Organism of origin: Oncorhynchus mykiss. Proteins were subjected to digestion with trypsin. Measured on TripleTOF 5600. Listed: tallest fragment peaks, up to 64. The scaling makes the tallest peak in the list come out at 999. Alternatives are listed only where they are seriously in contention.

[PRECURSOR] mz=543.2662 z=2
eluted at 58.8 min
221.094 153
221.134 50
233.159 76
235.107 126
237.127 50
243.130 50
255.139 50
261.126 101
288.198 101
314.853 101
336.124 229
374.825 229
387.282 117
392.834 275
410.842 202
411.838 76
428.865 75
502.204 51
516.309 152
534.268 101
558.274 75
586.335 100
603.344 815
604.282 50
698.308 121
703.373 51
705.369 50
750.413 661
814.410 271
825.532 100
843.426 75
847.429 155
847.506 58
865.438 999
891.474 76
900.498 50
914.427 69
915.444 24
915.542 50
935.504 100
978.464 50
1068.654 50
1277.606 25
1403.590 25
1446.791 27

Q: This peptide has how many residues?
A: 9 residues in total.

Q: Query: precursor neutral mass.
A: 1084.518 Da, found by subtracting 1.00728 from the m/z and multiplying the difference by 2.

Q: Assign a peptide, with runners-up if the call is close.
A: GYDFSEVLR, probability 0.99

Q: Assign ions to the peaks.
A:
  221.094 b2
  235.107 internal FS
  288.198 y2
  336.124 b3
  516.309 y4
  534.268 precursor-H2O++
  603.344 y5
  750.413 y6
  847.429 y7-H2O
  865.438 y7